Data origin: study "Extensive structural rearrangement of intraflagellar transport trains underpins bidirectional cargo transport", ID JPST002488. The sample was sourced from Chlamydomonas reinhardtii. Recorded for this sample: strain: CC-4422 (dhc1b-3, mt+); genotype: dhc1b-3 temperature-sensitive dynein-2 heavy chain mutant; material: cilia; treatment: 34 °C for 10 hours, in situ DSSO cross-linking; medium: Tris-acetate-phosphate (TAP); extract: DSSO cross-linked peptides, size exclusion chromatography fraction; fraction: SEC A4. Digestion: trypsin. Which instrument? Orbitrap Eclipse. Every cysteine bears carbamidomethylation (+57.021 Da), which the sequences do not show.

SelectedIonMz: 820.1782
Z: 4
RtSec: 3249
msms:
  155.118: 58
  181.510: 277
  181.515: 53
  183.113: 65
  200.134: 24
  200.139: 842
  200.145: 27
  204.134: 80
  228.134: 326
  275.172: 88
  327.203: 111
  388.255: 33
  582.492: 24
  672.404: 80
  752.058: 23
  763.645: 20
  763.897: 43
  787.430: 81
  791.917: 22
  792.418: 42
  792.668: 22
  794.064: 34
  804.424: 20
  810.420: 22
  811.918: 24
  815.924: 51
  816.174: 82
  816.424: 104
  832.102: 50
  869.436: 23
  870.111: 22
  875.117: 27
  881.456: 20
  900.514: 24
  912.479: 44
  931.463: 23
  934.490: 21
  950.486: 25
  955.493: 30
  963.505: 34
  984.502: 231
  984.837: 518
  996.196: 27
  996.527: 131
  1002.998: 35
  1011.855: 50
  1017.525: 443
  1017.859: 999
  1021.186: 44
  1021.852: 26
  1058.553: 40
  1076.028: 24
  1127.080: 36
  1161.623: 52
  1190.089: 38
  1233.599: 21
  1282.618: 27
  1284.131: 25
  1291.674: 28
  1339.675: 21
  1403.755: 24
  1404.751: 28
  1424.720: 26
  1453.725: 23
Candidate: NIVSELEQLHKVEM[Oxidation]AHLENFLDGQVLAGK, probable
Molecular formula: C144H233N39O46S; Monoisotopic mass: 3276.6813 Da; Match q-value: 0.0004; Species: Chlamydomonas reinhardtii
Peak assignments: y2 = 204.134 | y3 = 275.172 | y4 = 388.255 | y7 = 672.404 | y8 = 787.430 | y9 = 900.514 | y11 = 1161.623 | y13 = 1403.755 | y24+++ = 912.479 | y25+++ = 955.493 | y26+++ = 984.502 | y27+++ = 1017.525 | b2 = 228.134 | b3 = 327.203 | a2 = 200.139 | precursor-NH3++++ = 815.924 | precursor-NH3++++ M+1 = 816.174 | precursor-NH3++++ M+2 = 816.424 | y26+++ M+1 = 984.837 | y27+++ M+1 = 1017.859 | y13 M+1 = 1404.751